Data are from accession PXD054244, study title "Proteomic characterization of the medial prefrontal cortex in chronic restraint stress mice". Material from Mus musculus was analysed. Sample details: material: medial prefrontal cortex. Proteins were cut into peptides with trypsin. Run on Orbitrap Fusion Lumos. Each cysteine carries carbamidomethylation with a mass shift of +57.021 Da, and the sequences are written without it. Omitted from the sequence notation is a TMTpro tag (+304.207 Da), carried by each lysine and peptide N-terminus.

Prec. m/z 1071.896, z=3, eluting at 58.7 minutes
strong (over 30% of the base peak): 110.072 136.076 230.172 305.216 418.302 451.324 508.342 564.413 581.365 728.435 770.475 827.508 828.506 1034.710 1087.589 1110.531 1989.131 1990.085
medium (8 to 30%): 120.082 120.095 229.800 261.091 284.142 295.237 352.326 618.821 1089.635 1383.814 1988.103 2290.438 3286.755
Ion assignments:
m/z 110.072: imm(H)
m/z 120.082: imm(F)
m/z 136.076: imm(Y)
m/z 261.091: int ME
m/z 305.216: whole tag
m/z 418.302: b1
m/z 451.324: y1
m/z 508.342: y2
m/z 581.365: b2
m/z 728.435: b3
m/z 827.508: b4
m/z 1087.589: b6
Possible identities:
* LYFVMEYVTGGDLMYHIQQLGK - 65%
* LYFVMEYVNGGDLMYHIQQVGK isolated at M+1 - 25%
The fragments do not clearly separate these candidates.
Precursor neutral mass: 3212.666 Da